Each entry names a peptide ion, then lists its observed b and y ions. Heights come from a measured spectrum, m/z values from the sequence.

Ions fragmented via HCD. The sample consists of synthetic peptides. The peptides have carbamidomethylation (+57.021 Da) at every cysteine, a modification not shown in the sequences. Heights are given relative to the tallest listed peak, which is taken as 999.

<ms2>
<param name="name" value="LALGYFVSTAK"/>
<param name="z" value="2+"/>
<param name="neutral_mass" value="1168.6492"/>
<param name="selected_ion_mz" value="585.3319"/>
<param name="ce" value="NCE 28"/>
<ions>
<pt mz="147.113" h="66" label="y1"/>
<pt mz="185.128" h="816" label="b2"/>
<pt mz="298.213" h="128" label="b3"/>
<pt mz="319.198" h="36" label="y3"/>
<pt mz="355.234" h="74" label="b4"/>
<pt mz="406.230" h="169" label="y4"/>
<pt mz="408.219" h="76" label="y7++"/>
<pt mz="493.271" h="306" label="y9++"/>
<pt mz="505.298" h="153" label="y5"/>
<pt mz="518.297" h="38" label="b5"/>
<pt mz="528.790" h="34" label="y10++"/>
<pt mz="652.366" h="414" label="y6"/>
<pt mz="665.366" h="17" label="b6"/>
<pt mz="815.430" h="301" label="y7"/>
<pt mz="872.451" h="999" label="y8"/>
<pt mz="985.535" h="739" label="y9"/>
<pt mz="1056.572" h="213" label="y10"/>
</ions>
</ms2>

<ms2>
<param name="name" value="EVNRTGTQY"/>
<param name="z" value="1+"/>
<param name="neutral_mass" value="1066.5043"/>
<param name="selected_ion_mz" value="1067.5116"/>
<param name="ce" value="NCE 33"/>
<ions>
<pt mz="310.140" h="161" label="y2"/>
<pt mz="499.262" h="687" label="b4"/>
<pt mz="569.257" h="279" label="y5"/>
<pt mz="600.310" h="230" label="b5"/>
<pt mz="725.358" h="183" label="y6"/>
<pt mz="758.379" h="194" label="b7"/>
<pt mz="839.401" h="204" label="y7"/>
<pt mz="886.438" h="999" label="b8"/>
<pt mz="938.469" h="816" label="y8"/>
</ions>
</ms2>

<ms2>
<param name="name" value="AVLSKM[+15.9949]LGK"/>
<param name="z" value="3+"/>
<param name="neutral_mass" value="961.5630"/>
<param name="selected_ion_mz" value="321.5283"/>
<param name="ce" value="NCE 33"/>
<ions>
<pt mz="147.113" h="849" label="y1"/>
<pt mz="159.113" h="241" label="y3++"/>
<pt mz="171.113" h="682" label="b2"/>
<pt mz="204.134" h="999" label="y2"/>
<pt mz="296.678" h="115" label="y5++"/>
<pt mz="317.218" h="834" label="y3"/>
<pt mz="340.194" h="327" label="y6++"/>
<pt mz="396.736" h="111" label="y7++"/>
<pt mz="464.254" h="796" label="y4"/>
<pt mz="592.349" h="276" label="y5"/>
<pt mz="679.381" h="939" label="y6"/>
</ions>
</ms2>

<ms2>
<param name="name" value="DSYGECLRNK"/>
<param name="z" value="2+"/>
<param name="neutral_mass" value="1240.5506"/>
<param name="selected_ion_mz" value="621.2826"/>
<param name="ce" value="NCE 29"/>
<ions>
<pt mz="147.113" h="423" label="y1"/>
<pt mz="203.066" h="185" label="b2"/>
<pt mz="261.156" h="110" label="y2"/>
<pt mz="423.151" h="105" label="b4"/>
<pt mz="438.721" h="390" label="y7++"/>
<pt mz="520.253" h="927" label="y8++"/>
<pt mz="563.769" h="799" label="y9++"/>
<pt mz="690.372" h="360" label="y5"/>
<pt mz="876.436" h="999" label="y7"/>
<pt mz="1039.499" h="141" label="y8"/>
<pt mz="1095.452" h="135" label="b9"/>
</ions>
</ms2>

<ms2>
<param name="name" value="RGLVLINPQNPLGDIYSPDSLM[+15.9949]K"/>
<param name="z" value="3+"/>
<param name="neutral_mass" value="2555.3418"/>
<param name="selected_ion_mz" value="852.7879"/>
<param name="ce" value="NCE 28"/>
<ions>
<pt mz="147.113" h="36" label="y1"/>
<pt mz="294.148" h="59" label="y2"/>
<pt mz="326.729" h="32" label="b6++"/>
<pt mz="327.214" h="20" label="b3"/>
<pt mz="353.676" h="20" label="y6++"/>
<pt mz="383.750" h="43" label="b7++"/>
<pt mz="407.232" h="28" label="y3"/>
<pt mz="426.282" h="81" label="b4"/>
<pt mz="432.277" h="76" label="b8++"/>
<pt mz="494.264" h="89" label="y4"/>
<pt mz="496.306" h="72" label="b9++"/>
<pt mz="539.366" h="136" label="b5"/>
<pt mz="553.327" h="369" label="b10++"/>
<pt mz="601.854" h="132" label="b11++"/>
<pt mz="609.291" h="18" label="y5"/>
<pt mz="652.450" h="444" label="b6"/>
<pt mz="658.396" h="27" label="b12++"/>
<pt mz="686.907" h="27" label="b13++"/>
<pt mz="706.344" h="308" label="y6"/>
<pt mz="726.358" h="320" label="y13++"/>
<pt mz="744.420" h="135" label="b14++"/>
<pt mz="766.493" h="999" label="b7"/>
<pt mz="783.379" h="34" label="y14++"/>
<pt mz="793.376" h="335" label="y7"/>
<pt mz="800.962" h="33" label="b15++"/>
<pt mz="895.935" h="137" label="y16++"/>
<pt mz="952.957" h="19" label="y17++"/>
<pt mz="956.439" h="575" label="y8"/>
<pt mz="991.605" h="223" label="b9"/>
<pt mz="1069.523" h="100" label="y9"/>
<pt mz="1105.648" h="564" label="b10"/>
<pt mz="1184.550" h="102" label="y10"/>
<pt mz="1241.572" h="278" label="y11"/>
<pt mz="1315.784" h="19" label="b12"/>
<pt mz="1354.656" h="31" label="y12"/>
<pt mz="1451.709" h="214" label="y13"/>
<pt mz="1487.833" h="57" label="b14"/>
<pt mz="1565.752" h="47" label="y14"/>
</ions>
</ms2>

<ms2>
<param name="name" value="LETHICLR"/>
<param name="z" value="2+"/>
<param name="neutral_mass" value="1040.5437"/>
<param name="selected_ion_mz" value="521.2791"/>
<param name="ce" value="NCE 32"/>
<ions>
<pt mz="175.119" h="120" label="y1"/>
<pt mz="243.134" h="350" label="b2"/>
<pt mz="288.203" h="51" label="y2"/>
<pt mz="344.182" h="35" label="b3"/>
<pt mz="349.692" h="626" label="y5++"/>
<pt mz="400.216" h="999" label="y6++"/>
<pt mz="448.234" h="438" label="y3"/>
<pt mz="464.737" h="226" label="y7++"/>
<pt mz="481.241" h="116" label="b4"/>
<pt mz="561.318" h="756" label="y4"/>
<pt mz="594.325" h="49" label="b5"/>
<pt mz="698.377" h="380" label="y5"/>
<pt mz="754.355" h="25" label="b6"/>
<pt mz="799.424" h="593" label="y6"/>
<pt mz="867.439" h="11" label="b7"/>
<pt mz="928.467" h="127" label="y7"/>
</ions>
</ms2>

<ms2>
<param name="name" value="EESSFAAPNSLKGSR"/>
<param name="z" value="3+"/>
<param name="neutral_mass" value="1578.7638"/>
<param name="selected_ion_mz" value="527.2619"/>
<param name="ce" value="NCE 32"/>
<ions>
<pt mz="175.119" h="42" label="y1"/>
<pt mz="259.092" h="84" label="b2"/>
<pt mz="262.151" h="7" label="y2"/>
<pt mz="319.172" h="66" label="y3"/>
<pt mz="324.195" h="15" label="y6++"/>
<pt mz="381.217" h="52" label="y7++"/>
<pt mz="429.743" h="999" label="y8++"/>
<pt mz="447.267" h="72" label="y4"/>
<pt mz="465.262" h="526" label="y9++"/>
<pt mz="500.780" h="460" label="y10++"/>
<pt mz="560.352" h="34" label="y5"/>
<pt mz="574.315" h="234" label="y11++"/>
<pt mz="617.831" h="93" label="y12++"/>
<pt mz="647.383" h="85" label="y6"/>
<pt mz="661.347" h="117" label="y13++"/>
<pt mz="725.868" h="10" label="y14++"/>
<pt mz="761.426" h="94" label="y7"/>
<pt mz="858.479" h="461" label="y8"/>
<pt mz="929.516" h="110" label="y9"/>
<pt mz="1000.553" h="60" label="y10"/>
<pt mz="1147.622" h="7" label="y11"/>
</ions>
</ms2>

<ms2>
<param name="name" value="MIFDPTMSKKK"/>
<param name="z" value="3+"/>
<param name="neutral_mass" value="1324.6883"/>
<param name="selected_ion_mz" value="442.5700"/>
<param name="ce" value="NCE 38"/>
<ions>
<pt mz="147.113" h="999" label="y1"/>
<pt mz="245.132" h="152" label="b2"/>
<pt mz="275.208" h="750" label="y2"/>
<pt mz="361.715" h="42" label="y6++"/>
<pt mz="403.303" h="143" label="y3"/>
<pt mz="410.241" h="371" label="y7++"/>
<pt mz="490.335" h="310" label="y4"/>
<pt mz="507.227" h="56" label="b4"/>
<pt mz="621.375" h="408" label="y5"/>
<pt mz="722.423" h="446" label="y6"/>
<pt mz="819.476" h="518" label="y7"/>
<pt mz="934.503" h="67" label="y8"/>
</ions>
</ms2>

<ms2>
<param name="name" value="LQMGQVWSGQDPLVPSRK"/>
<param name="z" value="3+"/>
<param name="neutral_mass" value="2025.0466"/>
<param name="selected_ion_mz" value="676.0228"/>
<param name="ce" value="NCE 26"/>
<ions>
<pt mz="147.113" h="132" label="y1"/>
<pt mz="242.150" h="795" label="b2"/>
<pt mz="373.190" h="75" label="b3"/>
<pt mz="398.756" h="251" label="y7++"/>
<pt mz="430.212" h="30" label="b4"/>
<pt mz="456.269" h="38" label="y8++"/>
<pt mz="487.299" h="721" label="y4"/>
<pt mz="548.809" h="53" label="y10++"/>
<pt mz="558.270" h="65" label="b5"/>
<pt mz="586.367" h="109" label="y5"/>
<pt mz="592.325" h="72" label="y11++"/>
<pt mz="657.339" h="170" label="b6"/>
<pt mz="685.365" h="335" label="y12++"/>
<pt mz="734.899" h="115" label="y13++"/>
<pt mz="796.504" h="300" label="y7"/>
<pt mz="798.928" h="61" label="y14++"/>
<pt mz="827.439" h="384" label="y15++"/>
<pt mz="843.418" h="104" label="b7"/>
<pt mz="892.959" h="999" label="y16++"/>
<pt mz="956.989" h="83" label="y17++"/>
<pt mz="1230.557" h="38" label="b11"/>
</ions>
</ms2>

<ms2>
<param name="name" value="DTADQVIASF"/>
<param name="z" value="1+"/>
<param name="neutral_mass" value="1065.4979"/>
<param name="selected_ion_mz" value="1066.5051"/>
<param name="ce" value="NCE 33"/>
<ions>
<pt mz="166.086" h="26" label="y1"/>
<pt mz="217.082" h="153" label="b2"/>
<pt mz="253.118" h="102" label="y2"/>
<pt mz="288.119" h="266" label="b3"/>
<pt mz="324.155" h="67" label="y3"/>
<pt mz="403.146" h="445" label="b4"/>
<pt mz="437.239" h="24" label="y4"/>
<pt mz="531.205" h="781" label="b5"/>
<pt mz="630.273" h="999" label="b6"/>
<pt mz="743.357" h="146" label="b7"/>
<pt mz="814.394" h="46" label="b8"/>
</ions>
</ms2>

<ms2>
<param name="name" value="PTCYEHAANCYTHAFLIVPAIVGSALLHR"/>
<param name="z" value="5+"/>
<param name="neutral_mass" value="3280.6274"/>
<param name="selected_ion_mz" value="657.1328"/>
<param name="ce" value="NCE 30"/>
<ions>
<pt mz="175.119" h="115" label="y1"/>
<pt mz="199.108" h="22" label="b2"/>
<pt mz="312.178" h="101" label="y2"/>
<pt mz="348.711" h="55" label="y6++"/>
<pt mz="377.222" h="84" label="y7++"/>
<pt mz="394.655" h="53" label="b6++"/>
<pt mz="425.262" h="170" label="y3"/>
<pt mz="426.756" h="153" label="y8++"/>
<pt mz="430.174" h="19" label="b7++"/>
<pt mz="483.298" h="22" label="y9++"/>
<pt mz="535.878" h="25" label="b13+++"/>
<pt mz="538.346" h="198" label="y4"/>
<pt mz="559.558" h="101" label="b14+++"/>
<pt mz="567.343" h="136" label="y11++"/>
<pt mz="608.580" h="256" label="b15+++"/>
<pt mz="609.383" h="131" label="y5"/>
<pt mz="646.275" h="386" label="b16+++"/>
<pt mz="683.970" h="169" label="b17+++"/>
<pt mz="696.415" h="218" label="y6"/>
<pt mz="716.992" h="113" label="b18+++"/>
<pt mz="753.437" h="999" label="y7"/>
<pt mz="803.314" h="26" label="b13++"/>
<pt mz="808.439" h="134" label="y22+++"/>
<pt mz="838.833" h="71" label="b14++"/>
<pt mz="852.505" h="468" label="y8"/>
<pt mz="912.367" h="236" label="b15++"/>
<pt mz="965.589" h="78" label="y9"/>
<pt mz="968.909" h="695" label="b16++"/>
<pt mz="1025.451" h="756" label="b17++"/>
<pt mz="1036.626" h="26" label="y10"/>
<pt mz="1074.985" h="493" label="b18++"/>
<pt mz="1133.679" h="136" label="y11"/>
<pt mz="1159.030" h="110" label="b20++"/>
</ions>
</ms2>

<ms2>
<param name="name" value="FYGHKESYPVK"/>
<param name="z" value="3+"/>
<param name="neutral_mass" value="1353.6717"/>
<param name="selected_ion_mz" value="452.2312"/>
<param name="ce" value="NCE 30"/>
<ions>
<pt mz="147.113" h="497" label="y1"/>
<pt mz="246.181" h="46" label="y2"/>
<pt mz="311.139" h="59" label="b2"/>
<pt mz="343.234" h="302" label="y3"/>
<pt mz="425.737" h="61" label="y7++"/>
<pt mz="494.267" h="306" label="y8++"/>
<pt mz="506.297" h="61" label="y4"/>
<pt mz="506.730" h="88" label="b8++"/>
<pt mz="522.777" h="886" label="y9++"/>
<pt mz="593.329" h="150" label="y5"/>
<pt mz="604.309" h="999" label="y10++"/>
<pt mz="722.372" h="208" label="y6"/>
<pt mz="850.467" h="311" label="y7"/>
</ions>
</ms2>

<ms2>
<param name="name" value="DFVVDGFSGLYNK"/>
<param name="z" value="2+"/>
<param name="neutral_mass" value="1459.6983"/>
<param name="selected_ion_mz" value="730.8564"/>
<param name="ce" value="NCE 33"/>
<ions>
<pt mz="147.113" h="98" label="y1"/>
<pt mz="261.156" h="188" label="y2"/>
<pt mz="263.103" h="999" label="b2"/>
<pt mz="362.171" h="361" label="b3"/>
<pt mz="424.219" h="204" label="y3"/>
<pt mz="537.303" h="44" label="y4"/>
<pt mz="550.275" h="39" label="y10++"/>
<pt mz="594.325" h="89" label="y5"/>
<pt mz="681.357" h="138" label="y6"/>
<pt mz="828.425" h="43" label="y7"/>
<pt mz="885.446" h="205" label="y8"/>
<pt mz="1000.473" h="300" label="y9"/>
<pt mz="1099.542" h="233" label="y10"/>
<pt mz="1198.610" h="35" label="y11"/>
</ions>
</ms2>

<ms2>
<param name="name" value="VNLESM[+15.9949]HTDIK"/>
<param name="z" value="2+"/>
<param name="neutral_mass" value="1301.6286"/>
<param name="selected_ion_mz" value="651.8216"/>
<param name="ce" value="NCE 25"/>
<ions>
<pt mz="147.113" h="259" label="y1"/>
<pt mz="214.119" h="830" label="b2"/>
<pt mz="260.197" h="999" label="y2"/>
<pt mz="327.203" h="262" label="b3"/>
<pt mz="375.224" h="99" label="y3"/>
<pt mz="424.203" h="22" label="y7++"/>
<pt mz="456.245" h="129" label="b4"/>
<pt mz="476.271" h="142" label="y4"/>
<pt mz="488.724" h="47" label="y8++"/>
<pt mz="522.227" h="24" label="b9++"/>
<pt mz="543.277" h="11" label="b5"/>
<pt mz="545.266" h="681" label="y9++"/>
<pt mz="578.769" h="12" label="b10++"/>
<pt mz="602.287" h="699" label="y10++"/>
<pt mz="613.330" h="141" label="y5"/>
<pt mz="690.313" h="23" label="b6"/>
<pt mz="760.366" h="78" label="y6"/>
<pt mz="827.372" h="78" label="b7"/>
<pt mz="847.398" h="534" label="y7"/>
<pt mz="928.419" h="64" label="b8"/>
<pt mz="976.440" h="484" label="y8"/>
<pt mz="1043.446" h="630" label="b9"/>
<pt mz="1089.525" h="380" label="y9"/>
<pt mz="1156.530" h="178" label="b10"/>
<pt mz="1203.567" h="40" label="y10"/>
</ions>
</ms2>